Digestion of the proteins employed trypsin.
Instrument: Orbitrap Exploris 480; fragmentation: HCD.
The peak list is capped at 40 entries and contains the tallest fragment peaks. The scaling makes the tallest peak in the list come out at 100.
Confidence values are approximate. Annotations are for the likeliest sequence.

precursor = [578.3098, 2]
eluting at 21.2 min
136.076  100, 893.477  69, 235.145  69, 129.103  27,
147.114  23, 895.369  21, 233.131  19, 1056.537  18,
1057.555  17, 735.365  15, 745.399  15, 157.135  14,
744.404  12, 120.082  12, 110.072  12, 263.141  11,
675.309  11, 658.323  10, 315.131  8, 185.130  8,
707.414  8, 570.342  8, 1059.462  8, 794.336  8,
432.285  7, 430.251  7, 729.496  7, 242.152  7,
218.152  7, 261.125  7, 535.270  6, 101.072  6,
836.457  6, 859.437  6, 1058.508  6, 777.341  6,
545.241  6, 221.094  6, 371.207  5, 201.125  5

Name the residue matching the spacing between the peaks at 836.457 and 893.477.
The spacing comes out at 57.020. That corresponds to glycine (G), residue mass 57.021.

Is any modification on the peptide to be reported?
Negative.

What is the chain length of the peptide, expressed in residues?
Its length is 10 residues.

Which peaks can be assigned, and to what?
147.114 y1 +K
218.152 y2 +A
432.285 y4 +TI
707.414 y6 +QF
836.457 y7 +E
893.477 y8 +G
1056.537 y9 +Y
263.141 b2 +VY
129.103 y1-H2O
201.125 y2-NH3
235.145 a2
157.135 internal-IA-CO
185.130 internal-IA
221.094 internal-YG
315.131 internal-GEQ
101.072 immonium Q
120.082 immonium F
136.076 immonium Y

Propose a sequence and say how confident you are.
VYGEQFTIAK
Confidence in the match: 99%

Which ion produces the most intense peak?
The ion immonium Y gives the peak at m/z 136.076; it corresponds to the immonium ion of tyrosine.

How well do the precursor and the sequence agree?
Expected m/z 578.3059; deviation +6.8 ppm.

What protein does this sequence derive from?
Ig-like domain from next to BRCA1 protein (DEACI_0192, A0A8S0XA84), residues 44 to 53.